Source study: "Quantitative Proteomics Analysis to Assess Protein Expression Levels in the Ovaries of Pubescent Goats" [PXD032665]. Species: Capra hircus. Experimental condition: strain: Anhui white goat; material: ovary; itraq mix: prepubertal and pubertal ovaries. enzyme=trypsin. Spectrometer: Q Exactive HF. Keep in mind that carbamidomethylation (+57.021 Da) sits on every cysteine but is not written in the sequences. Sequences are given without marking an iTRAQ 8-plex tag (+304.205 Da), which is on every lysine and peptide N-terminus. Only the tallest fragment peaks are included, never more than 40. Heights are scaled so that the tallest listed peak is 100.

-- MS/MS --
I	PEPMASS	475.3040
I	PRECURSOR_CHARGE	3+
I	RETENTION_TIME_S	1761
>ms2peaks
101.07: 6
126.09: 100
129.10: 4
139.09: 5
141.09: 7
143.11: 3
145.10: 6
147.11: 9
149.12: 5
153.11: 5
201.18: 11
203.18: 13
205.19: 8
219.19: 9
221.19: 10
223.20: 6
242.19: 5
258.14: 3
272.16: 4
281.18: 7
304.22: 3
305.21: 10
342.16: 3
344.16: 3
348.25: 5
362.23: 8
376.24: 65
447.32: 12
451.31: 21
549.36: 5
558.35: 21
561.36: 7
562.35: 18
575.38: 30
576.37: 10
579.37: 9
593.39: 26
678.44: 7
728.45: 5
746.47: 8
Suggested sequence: AVSAIVQK - fairly confident
PTMs: only the fixed ones | Formula: C50[13C]14H114N16[15N]2O17 | Calculated mass: 1422.9020 Da | Intensity explained: 36% | Cleavages seen: 5 of 7 | Observed mass: 1422.890 Da
Annotated peaks: b1 at 376.24, y1 at 451.31, b3 at 562.35, a2 at 447.32, tag ion at 305.21, y2 at 579.37, b5 at 746.47, y2-H2O at 561.36, y3 at 678.44, immonium Q at 101.07, b5-H2O at 728.45, a1 at 348.25, internal SAI at 272.16, internal VSA at 258.14